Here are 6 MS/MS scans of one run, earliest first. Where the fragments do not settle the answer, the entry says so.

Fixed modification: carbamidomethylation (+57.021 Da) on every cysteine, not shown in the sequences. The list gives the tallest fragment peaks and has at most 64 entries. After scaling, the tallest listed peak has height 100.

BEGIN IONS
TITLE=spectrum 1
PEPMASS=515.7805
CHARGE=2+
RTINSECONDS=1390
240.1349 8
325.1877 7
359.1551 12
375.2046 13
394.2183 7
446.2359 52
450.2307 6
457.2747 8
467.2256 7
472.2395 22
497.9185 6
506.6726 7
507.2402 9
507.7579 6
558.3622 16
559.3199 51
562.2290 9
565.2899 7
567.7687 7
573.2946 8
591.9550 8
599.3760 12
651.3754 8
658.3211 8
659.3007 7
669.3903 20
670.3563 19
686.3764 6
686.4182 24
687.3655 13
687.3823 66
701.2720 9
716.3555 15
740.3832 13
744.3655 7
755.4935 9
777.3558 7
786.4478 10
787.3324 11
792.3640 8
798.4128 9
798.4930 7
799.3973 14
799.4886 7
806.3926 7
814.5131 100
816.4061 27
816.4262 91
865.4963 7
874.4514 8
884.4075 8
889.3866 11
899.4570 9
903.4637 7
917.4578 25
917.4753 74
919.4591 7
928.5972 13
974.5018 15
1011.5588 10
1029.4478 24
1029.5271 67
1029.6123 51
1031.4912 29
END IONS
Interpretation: ITQ(deam)QIAEAR
Probability: 95%
Competing matches: none in contention
Assignments: [(359.1551, "internal-TQ(deam)Q"), (375.2046, "y3"), (446.2359, "y4"), (450.2307, "y8-H2O 2+"), (472.2395, "b4"), (559.3199, "y5"), (670.3563, "y6-NH3"), (687.3823, "y6"), (798.4128, "y7-H2O"), (799.3973, "y7-NH3"), (816.4262, "y7"), (899.4570, "y8-H2O"), (917.4753, "y8")]

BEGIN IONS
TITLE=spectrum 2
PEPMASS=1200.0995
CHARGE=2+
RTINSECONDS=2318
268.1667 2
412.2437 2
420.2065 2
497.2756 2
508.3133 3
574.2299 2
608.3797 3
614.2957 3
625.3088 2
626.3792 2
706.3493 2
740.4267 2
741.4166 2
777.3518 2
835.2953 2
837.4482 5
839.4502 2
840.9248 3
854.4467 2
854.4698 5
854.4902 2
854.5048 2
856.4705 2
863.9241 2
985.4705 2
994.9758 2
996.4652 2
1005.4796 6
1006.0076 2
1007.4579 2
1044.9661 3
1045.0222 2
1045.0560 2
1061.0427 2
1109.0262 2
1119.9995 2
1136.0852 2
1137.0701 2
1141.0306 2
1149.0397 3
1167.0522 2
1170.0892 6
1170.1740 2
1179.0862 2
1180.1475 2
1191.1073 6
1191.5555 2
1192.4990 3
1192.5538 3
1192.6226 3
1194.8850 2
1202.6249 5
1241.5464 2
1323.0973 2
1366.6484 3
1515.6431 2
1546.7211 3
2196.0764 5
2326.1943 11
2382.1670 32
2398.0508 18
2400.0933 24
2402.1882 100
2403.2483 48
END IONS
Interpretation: LAQVLTNNPDTNIN(deam)IYGHTDGK
Probability: 35%
Competing matches: LAQVLTNNPDTN(deam)INIYGHTDGK 30%; LAQVLTNNPDTNINIYGHTDGK via the M+1 peak 10%
Assignments, taking the likeliest candidate: [(420.2065, "y4"), (508.3133, "b5-NH3"), (608.3797, "b6-H2O"), (614.2957, "y6"), (626.3792, "b6"), (740.4267, "b7"), (777.3518, "y7"), (837.4482, "b8-NH3"), (854.4698, "b8"), (985.4705, "y18-H2O 2+"), (1005.4796, "y9"), (1191.1073, "precursor-H2O 2+"), (2196.0764, "b20")]

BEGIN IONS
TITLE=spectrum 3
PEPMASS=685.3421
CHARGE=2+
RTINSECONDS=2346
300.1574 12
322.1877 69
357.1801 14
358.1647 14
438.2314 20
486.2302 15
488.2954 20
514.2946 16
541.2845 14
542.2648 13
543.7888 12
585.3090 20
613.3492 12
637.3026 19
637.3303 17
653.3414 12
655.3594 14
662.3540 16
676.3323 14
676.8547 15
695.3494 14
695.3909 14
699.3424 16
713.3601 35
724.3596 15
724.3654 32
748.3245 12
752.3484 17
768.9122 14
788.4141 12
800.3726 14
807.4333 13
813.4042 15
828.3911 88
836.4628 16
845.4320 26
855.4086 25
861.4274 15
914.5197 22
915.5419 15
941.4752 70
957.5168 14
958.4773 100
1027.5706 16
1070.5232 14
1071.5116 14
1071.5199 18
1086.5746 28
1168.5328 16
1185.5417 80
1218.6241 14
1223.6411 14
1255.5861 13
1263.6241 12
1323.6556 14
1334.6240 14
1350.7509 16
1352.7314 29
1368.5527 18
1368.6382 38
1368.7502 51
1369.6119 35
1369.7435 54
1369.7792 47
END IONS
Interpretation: AVEGLFDQNFTK via the M+1 peak
Probability: 50%
Competing matches: none in contention
Assignments: [(300.1574, "b3"), (357.1801, "b4"), (637.3303, "y5"), (676.3323, "precursor-NH3 2+"), (752.3484, "y6")]

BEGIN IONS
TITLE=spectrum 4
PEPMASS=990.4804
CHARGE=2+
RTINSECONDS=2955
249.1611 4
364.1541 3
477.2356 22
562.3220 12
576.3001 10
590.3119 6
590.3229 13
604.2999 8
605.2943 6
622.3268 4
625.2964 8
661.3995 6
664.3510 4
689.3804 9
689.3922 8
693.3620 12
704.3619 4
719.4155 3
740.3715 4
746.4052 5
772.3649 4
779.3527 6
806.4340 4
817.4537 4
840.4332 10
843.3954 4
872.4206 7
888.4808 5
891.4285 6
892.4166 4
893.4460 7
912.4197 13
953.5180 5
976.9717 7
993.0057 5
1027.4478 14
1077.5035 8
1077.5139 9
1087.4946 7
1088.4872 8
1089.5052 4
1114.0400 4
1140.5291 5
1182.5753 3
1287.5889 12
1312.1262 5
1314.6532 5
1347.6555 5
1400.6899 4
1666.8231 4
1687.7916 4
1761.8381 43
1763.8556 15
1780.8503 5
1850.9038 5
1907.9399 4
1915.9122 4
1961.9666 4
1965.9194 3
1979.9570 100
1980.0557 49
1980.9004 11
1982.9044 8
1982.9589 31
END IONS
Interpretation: AFPTYLFIN(deam)GDGEEIHR
Probability: 90%
Competing matches: none in contention
Assignments: [(622.3268, "internal-PTYLF"), (693.3620, "b6"), (740.3715, "y6"), (840.4332, "b7"), (872.4206, "y15-H2O 2+"), (912.4197, "y8"), (953.5180, "b8"), (1027.4478, "y9"), (1140.5291, "y10"), (1287.5889, "y11"), (1400.6899, "y12"), (1761.8381, "y15"), (1979.9570, "precursor")]

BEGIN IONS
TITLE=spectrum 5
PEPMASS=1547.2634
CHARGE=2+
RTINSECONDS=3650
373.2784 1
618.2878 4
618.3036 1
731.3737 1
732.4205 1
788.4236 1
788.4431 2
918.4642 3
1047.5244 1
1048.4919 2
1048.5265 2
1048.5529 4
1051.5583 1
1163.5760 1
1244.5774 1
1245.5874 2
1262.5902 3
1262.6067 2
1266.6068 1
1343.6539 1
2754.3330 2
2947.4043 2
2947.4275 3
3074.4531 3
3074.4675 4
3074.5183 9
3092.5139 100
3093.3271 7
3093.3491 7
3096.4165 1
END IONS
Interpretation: VIEFNSDLESQPELLNTDPYGDGWIIK via the M+1 peak
Probability: 70%
Competing matches: VIEFNSDLESQPELLN(deam)TDPYGDGWIIK 15%
The extra dalton could be deamidation or an isotope peak.
Assignments, taking the likeliest candidate: [(373.2784, "y3"), (788.4236, "y7"), (918.4642, "b8"), (1048.5529, "y9"), (1163.5760, "y10"), (1244.5774, "b11-H2O"), (1245.5874, "y22 2+"), (1262.5902, "b11"), (3092.5139, "precursor")]

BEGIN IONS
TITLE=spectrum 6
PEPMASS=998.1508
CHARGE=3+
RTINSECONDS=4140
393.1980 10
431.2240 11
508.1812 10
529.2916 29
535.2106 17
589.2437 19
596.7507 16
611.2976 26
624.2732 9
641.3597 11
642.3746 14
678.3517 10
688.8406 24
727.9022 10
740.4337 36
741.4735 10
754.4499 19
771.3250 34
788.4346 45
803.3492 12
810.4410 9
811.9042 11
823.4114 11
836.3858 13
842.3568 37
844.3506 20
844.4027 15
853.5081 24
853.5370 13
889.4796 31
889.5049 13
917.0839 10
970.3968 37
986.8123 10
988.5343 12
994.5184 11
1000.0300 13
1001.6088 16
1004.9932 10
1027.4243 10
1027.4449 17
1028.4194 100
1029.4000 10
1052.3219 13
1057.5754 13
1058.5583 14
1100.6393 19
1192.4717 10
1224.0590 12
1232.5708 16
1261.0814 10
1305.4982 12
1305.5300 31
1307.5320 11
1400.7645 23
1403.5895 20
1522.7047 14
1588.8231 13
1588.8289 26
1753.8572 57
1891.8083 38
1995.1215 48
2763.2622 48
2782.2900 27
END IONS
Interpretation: LVPYGPLLFTPAMMGVNYGQ(deam)ACFEGMK
Probability: 70%
Competing matches: LVPYGPLLFTPAMMGVN(deam)YGQACFEGMK 15%
The site of the modification is ambiguous.
Assignments, taking the likeliest candidate: [(611.2976, "y5"), (740.4337, "b7"), (771.3250, "y6"), (842.3568, "y7"), (853.5081, "b8"), (1028.4194, "y9"), (1305.5300, "y11"), (1400.7645, "b13"), (1588.8289, "b15"), (1891.8083, "y17"), (2763.2622, "y25-NH3")]

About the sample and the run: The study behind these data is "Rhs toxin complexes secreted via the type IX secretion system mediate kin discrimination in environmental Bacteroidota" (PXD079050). The sample comes from Chryseobacterium nematophagum. Experimental condition: material: culture supernatant (secreted proteins); time: overnight culture; extract: TCA precipitation. The enzyme used for digestion was trypsin. Note that the instrument was timsTOF HT.